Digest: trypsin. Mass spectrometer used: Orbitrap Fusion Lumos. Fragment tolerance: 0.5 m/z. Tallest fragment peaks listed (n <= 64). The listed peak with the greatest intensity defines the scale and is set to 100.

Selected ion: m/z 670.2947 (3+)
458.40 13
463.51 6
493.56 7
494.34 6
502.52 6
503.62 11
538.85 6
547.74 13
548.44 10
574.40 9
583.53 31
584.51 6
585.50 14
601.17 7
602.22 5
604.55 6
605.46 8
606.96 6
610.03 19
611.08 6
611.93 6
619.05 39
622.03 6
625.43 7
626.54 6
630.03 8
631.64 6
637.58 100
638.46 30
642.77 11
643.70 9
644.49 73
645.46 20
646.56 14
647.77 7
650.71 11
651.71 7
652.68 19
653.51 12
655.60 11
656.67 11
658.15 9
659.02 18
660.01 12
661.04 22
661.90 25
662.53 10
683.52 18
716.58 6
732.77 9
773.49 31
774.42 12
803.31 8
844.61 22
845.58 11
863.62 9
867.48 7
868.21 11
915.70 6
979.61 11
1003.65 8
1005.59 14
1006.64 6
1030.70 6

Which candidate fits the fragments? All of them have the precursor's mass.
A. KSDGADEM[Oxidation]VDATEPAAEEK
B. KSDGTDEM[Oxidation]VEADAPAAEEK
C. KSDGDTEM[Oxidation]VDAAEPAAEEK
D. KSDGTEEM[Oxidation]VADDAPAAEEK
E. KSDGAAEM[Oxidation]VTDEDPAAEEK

C fits best. b and y ions matched: 9 for A, 10 for B, 16 for C, 7 for D and 12 for E.

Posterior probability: 0.99
Peak labels:
458.40	y9++ or y4-H2O
574.40	b11-H2O++
583.53	b11++
604.55	b6
610.03	b12-H2O++
619.05	b12++
644.49	y6
645.46	y6 iso1
683.52	b13++
773.49	y7
774.42	y7 iso1
803.31	b16++
844.61	y8
845.58	y8 iso1
867.48	b17++
915.70	y9
979.61	b9
1030.70	y10